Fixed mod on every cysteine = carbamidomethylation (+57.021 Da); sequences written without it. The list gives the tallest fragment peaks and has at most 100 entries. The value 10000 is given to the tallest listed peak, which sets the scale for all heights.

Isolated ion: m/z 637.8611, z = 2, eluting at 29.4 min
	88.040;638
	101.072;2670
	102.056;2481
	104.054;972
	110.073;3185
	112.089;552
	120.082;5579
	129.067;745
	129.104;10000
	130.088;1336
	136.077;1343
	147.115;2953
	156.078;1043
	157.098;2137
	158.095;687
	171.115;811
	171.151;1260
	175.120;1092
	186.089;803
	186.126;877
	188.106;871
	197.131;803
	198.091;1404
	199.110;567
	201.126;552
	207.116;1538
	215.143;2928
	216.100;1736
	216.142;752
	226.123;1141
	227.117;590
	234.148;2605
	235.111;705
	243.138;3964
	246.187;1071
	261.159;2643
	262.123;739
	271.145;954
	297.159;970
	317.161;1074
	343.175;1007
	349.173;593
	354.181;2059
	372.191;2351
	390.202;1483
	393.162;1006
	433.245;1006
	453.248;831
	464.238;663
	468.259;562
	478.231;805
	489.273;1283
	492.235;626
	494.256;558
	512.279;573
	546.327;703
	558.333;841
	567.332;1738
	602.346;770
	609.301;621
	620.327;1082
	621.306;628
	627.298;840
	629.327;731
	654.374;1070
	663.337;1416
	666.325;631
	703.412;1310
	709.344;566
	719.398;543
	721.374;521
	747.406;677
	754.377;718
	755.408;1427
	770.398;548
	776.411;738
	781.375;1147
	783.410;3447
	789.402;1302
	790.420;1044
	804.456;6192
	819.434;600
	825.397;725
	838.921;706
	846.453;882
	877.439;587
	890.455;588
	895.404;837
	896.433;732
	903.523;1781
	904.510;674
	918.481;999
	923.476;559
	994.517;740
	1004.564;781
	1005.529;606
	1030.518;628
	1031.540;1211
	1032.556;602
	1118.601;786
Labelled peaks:
147.12 → y1 +K
261.16 → y2 +N
390.20 → y3 +E
489.27 → y4 +V
602.35 → y5 +L
703.41 → y6 +T
804.46 → y7 +T
903.52 → y8 +V
1004.56 → y9 +T
1118.60 → y10 +N
157.10 → b2 +GV
271.15 → b3 +N
372.19 → b4 +T
130.09 → y1-NH3
354.18 → b4-H2O
453.25 → b5-H2O
129.10 → a2
102.06 → imm. E
Ranked matches:
- GVNTVTTLVENK (confidence 0.99)
Modified residues: none
Elemental formula: C54H95N15O20
Theoretical neutral mass: 1273.6878 Da
Error: +15.6 ppm
Source protein: Large ribosomal subunit protein eL8 (RPL7A, P62424)
Taxon: Homo sapiens
Precursor neutral mass: 1273.708 Da
Termini: one end was not made by the enzyme
Residues the ladder does not order: G1-V2

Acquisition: Organism: Homo sapiens. Sample details: strain: HK-2; material: cells. The proteins were cleaved with trypsin. Spectra were acquired by HCD fragmentation; the instrument was Q Exactive.